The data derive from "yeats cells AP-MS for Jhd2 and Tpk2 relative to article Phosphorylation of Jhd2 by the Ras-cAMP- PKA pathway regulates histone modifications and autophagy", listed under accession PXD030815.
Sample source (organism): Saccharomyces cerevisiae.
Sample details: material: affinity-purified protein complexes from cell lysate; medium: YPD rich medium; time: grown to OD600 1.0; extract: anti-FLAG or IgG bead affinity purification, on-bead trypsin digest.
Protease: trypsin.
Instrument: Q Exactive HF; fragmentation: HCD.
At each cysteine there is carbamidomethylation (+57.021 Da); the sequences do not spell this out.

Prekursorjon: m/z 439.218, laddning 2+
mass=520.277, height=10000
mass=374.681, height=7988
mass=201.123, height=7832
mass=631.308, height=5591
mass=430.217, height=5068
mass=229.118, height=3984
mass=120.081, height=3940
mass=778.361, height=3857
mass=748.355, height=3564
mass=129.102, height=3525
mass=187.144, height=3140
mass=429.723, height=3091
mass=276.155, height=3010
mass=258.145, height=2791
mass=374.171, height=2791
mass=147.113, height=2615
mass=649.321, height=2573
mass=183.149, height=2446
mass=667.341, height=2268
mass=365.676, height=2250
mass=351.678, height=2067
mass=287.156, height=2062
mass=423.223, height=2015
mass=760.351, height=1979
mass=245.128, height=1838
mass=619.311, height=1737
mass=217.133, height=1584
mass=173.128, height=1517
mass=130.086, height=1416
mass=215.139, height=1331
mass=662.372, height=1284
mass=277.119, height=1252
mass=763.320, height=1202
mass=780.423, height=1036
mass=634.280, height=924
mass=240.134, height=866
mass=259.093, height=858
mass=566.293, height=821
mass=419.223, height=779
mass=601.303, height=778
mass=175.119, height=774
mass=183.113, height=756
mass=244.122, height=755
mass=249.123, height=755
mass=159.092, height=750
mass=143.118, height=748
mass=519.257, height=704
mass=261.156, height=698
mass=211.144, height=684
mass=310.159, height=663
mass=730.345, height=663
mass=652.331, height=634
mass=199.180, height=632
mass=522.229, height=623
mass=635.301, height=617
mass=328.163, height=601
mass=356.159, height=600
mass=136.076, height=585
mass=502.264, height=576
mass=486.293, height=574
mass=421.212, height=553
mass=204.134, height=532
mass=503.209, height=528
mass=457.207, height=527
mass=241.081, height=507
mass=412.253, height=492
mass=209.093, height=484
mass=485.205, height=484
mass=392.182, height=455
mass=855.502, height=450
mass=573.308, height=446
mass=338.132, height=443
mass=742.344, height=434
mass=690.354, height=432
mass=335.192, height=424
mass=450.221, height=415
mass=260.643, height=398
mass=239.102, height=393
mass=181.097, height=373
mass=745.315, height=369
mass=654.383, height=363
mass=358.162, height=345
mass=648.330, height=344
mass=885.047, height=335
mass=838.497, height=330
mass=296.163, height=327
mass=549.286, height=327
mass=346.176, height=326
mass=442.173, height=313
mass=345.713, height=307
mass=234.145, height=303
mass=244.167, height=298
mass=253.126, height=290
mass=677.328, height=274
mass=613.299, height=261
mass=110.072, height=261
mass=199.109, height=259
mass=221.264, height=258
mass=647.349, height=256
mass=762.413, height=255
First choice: VEEPFEK, probability 99%
Modifications: none | Formula: C40H60N8O14 | Theoretical neutral mass: 876.4229 Da | Matched intensity: 52% | Backbone bonds with an ion: 6 of 6 | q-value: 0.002 | Taxon: Saccharomyces cerevisiae | Specificity: one end was not made by the enzyme
Labelled peaks: immonium F = 120.081; y1-H2O = 129.102; y1-NH3 = 130.086; y1 = 147.113; a2 = 201.123; internal-PF-CO = 217.133; b2 = 229.118; internal-EE-H2O = 241.081; internal-PF = 245.128; internal-FE-CO = 249.123; y2-H2O = 258.145; internal-EE = 259.093; y4++ = 260.643; y2 = 276.155; internal-FE = 277.119; internal-EPF-H2O = 356.159; b3 = 358.162; internal-EPF = 374.171; y3 = 423.223; parent-H2O++ = 430.217; y4-H2O = 502.264; y4 = 520.277; y5-H2O = 631.308; y5 = 649.321; y6-H2O = 760.351; y6 = 778.361